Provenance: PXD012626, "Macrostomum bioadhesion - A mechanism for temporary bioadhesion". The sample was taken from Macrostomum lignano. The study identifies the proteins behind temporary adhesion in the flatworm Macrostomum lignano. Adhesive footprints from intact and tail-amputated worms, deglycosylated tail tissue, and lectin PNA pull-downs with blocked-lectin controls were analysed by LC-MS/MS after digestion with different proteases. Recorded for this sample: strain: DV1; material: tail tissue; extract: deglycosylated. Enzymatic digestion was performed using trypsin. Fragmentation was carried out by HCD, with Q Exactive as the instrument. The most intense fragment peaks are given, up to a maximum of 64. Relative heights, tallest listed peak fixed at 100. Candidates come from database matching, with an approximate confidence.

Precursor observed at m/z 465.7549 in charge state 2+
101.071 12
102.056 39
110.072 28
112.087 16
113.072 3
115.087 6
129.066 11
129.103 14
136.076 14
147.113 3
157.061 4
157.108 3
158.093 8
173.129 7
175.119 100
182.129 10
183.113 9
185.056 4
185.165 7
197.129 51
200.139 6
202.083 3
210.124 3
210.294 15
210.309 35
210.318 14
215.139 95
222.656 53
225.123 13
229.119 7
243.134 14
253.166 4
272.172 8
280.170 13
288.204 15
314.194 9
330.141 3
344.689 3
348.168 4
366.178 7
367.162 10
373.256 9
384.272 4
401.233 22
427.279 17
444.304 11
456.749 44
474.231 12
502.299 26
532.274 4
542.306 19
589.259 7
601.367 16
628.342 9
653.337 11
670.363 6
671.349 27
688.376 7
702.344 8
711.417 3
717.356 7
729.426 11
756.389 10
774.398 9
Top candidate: SNQVEVVR
Reliability: very high, 98%
Runners-up: none
Mods: none
Formula: C38H67N13O14
Matched intensity: 31%
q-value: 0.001
Residues the ladder does not order: S1-N2
Peak identities:
175.119	y1
456.749	prec-H2O++
102.056	imm. E
502.299	y4
601.367	y5
112.087	imm. R-NH3
101.071	imm. Q
729.426	y6
756.389	b7
373.256	y3
158.093	y1-NH3
185.056	b2-NH3
202.083	b2
157.108	y1-H2O
330.141	b3
711.417	y6-H2O